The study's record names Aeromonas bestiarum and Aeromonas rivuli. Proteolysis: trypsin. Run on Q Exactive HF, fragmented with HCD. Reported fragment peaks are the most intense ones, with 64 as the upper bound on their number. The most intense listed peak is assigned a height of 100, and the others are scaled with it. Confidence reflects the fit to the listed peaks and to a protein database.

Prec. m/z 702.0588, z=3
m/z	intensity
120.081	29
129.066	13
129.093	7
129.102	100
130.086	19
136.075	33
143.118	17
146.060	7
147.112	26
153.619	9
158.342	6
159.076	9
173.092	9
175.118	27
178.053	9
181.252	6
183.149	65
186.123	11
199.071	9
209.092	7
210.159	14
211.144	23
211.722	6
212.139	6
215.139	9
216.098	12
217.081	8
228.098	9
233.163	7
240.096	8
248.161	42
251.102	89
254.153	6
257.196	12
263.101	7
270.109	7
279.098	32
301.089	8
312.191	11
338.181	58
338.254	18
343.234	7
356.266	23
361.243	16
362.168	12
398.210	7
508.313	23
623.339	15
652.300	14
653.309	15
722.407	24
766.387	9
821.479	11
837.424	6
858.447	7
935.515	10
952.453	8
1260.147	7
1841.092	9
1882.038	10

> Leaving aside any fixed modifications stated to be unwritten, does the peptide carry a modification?
No, none.

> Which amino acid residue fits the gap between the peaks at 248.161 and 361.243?
Gap: 113.082 | Match: leucine or isoleucine (L/I) | Residue mass: 113.084

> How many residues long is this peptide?
19 residues long.

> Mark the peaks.
y_1 = 147.11 | y_2 = 248.16 | y_3 = 361.24 | y_4 = 508.31 | y_5 = 623.34 | y_6 = 722.41 | y_7 = 821.48 | y_8 = 935.52 | b_2 = 257.20 | b_2(2+) = 129.10 | b_3 = 356.27 | y_1-NH3 = 130.09 | y_3-H2O = 343.23 | b_3-H2O = 338.25 | PLT internal = 312.19 | VDF internal = 362.17 | F immonium = 120.08

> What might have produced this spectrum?
KKVPLTGSEQTNVVDFITK
Confidence: 0.99

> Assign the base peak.
At m/z 129.102 the ion is b_2(2+), which denotes the first 2 residues (KK), charge 2+.

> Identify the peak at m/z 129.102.
Identity of m/z 129.102: b_2(2+) - the first 2 residues (KK), charge 2+.